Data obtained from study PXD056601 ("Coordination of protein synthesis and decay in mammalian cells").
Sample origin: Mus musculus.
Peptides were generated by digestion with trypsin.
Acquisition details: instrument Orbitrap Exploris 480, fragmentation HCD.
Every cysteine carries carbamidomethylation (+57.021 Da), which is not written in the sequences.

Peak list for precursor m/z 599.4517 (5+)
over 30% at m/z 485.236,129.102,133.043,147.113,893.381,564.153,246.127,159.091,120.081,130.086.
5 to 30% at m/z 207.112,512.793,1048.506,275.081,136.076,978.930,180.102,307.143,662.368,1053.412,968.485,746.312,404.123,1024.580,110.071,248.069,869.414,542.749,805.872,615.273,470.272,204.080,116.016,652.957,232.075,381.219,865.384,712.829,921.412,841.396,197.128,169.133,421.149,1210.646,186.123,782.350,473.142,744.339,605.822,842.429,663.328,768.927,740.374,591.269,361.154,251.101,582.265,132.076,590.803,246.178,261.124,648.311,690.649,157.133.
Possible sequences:
- NCECLSCIDCGKDFWGDDYKSHVK - very high, 99%
Elemental formula: C125H185N35O43S4
Monoisotopic mass: 2992.2248 Da
Source protein: Cell growth-regulating nucleolar protein (Lyar, Q08288)
Protein positions: 27-50
Residues the ladder does not order: N1-C2, L5-C7, G11-W15, G16-D18, Y19-K20, S21-H22
Matched peaks: 110.071 = immonium H, 120.081 = immonium F, 129.102 = y1-H2O+, 130.086 = y1-NH3+, 133.043 = immonium C(cam), 136.076 = immonium Y, 147.113 = y1+, 159.091 = immonium W, 246.178 = y2+, 275.081 = b2+, 361.154 = internal CLS, 381.219 = y6++, 404.123 = b3+, 470.272 = y4+, 564.153 = b4+, 652.957 = y16+++, 690.649 = y17+++, 841.396 = y14++, 921.412 = y15++, 978.930 = y16++, 1048.506 = y9+